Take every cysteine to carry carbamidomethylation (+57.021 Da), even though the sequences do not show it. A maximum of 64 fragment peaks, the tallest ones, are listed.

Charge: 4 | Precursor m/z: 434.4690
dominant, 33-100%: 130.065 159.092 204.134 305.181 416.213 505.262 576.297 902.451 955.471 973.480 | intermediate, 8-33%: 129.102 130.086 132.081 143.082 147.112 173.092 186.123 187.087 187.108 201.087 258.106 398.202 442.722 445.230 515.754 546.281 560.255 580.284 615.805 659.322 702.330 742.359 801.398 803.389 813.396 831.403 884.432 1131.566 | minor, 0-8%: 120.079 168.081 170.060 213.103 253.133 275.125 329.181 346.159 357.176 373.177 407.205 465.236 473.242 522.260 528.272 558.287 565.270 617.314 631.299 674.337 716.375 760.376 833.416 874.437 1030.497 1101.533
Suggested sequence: AADVAHHVTAWAAETGK (confidence 99%)
Modified residues: none | Elemental formula: C76H115N23O24 | Precursor error: -0.9 ppm | Intensity explained: 76% | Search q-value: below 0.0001 | Organism: Sordaria macrospora | Precursor neutral mass: 1733.847 Da
Identified fragments: 129.102 (y(1)-H2O), 130.086 (y(1)-NH3), 143.082 (b(2)), 147.112 (y(1)), 159.092 (imm W), 173.092 (int. TA), 186.123 (y(2)-H2O), 187.108 (y(2)-NH3), 201.087 (int. AE), 204.134 (y(2)), 253.133 (y(5)++), 258.106 (b(3)), 275.125 (int. HH), 305.181 (y(3)), 329.181 (a(4)), 346.159 (int. AHH), 357.176 (b(4)), 373.177 (y(7)-NH3++), 416.213 (y(4)-H2O), 442.722 (b(9)-H2O++), 445.230 (int. VAHH), 505.262 (y(5)), 558.287 (y(6)-H2O), 565.270 (b(6)), 576.297 (y(6)), 580.284 (b(11)++), 615.805 (b(12)++), 674.337 (a(7)), 702.330 (b(7)), 801.398 (b(8)), 833.416 (y(8)), 884.432 (b(9)-H2O), 902.451 (b(9)), 955.471 (b(10)-H2O), 973.480 (b(10))

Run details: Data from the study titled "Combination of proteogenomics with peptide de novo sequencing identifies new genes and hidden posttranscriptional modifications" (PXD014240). Taxon: Sordaria macrospora. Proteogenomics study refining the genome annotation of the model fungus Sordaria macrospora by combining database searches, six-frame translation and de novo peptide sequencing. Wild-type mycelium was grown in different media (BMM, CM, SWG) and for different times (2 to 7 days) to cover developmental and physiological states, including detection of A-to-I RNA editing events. Sample details: strain: R19027 (wild type); genotype: wild type; genome: PRJNA391581; material: mycelium; time: 7 days; medium: BMM liquid medium; method: trypsin digestion, pH 8. Peptides were produced with trypsin as the protease.